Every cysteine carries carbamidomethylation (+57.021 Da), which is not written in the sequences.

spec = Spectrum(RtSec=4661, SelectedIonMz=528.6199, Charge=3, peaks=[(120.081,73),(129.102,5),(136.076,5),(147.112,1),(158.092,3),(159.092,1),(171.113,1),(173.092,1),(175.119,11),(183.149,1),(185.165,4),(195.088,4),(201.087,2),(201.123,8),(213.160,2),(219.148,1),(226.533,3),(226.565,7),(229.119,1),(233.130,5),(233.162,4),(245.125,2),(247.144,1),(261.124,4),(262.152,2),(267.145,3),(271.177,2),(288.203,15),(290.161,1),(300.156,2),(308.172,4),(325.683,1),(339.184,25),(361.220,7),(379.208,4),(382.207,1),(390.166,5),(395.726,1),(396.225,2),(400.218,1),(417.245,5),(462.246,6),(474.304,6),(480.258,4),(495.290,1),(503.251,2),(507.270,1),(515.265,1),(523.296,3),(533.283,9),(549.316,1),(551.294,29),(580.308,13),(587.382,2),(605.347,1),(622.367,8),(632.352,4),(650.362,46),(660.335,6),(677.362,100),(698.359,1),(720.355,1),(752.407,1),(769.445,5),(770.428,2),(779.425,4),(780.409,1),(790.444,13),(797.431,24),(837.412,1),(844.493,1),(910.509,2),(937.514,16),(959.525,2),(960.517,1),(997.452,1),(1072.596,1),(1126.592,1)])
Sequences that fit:
- DITKFDYNLLVSR (prob. 99%)
Mods: none
Elemental formula: C72H114N18O22
Monoisotopic mass: 1582.8355 Da
Error: +1.5 ppm
Share of listed intensity explained: 22%
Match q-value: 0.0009
Taxon: Fervidobacterium pennivorans
Measured neutral mass: 1582.838 Da
Interpreted peaks:
120.081,immonium F
136.076,immonium Y
158.092,y_1-NH3
175.119,y_1
201.123,a_2
229.119,b_2
245.125,y_2-NH3
262.152,y_2
361.220,y_3
474.304,y_4
587.382,y_5
720.355,b_6
997.452,b_8
1126.592,y_9

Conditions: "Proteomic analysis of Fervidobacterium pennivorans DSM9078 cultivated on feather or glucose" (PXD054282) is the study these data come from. Biological source: Fervidobacterium pennivorans DSM 9078. Experimental condition: strain: DSM 9078; genome: CP003260. The protease used was trypsin. The mass spectrometer was Orbitrap Exploris 480.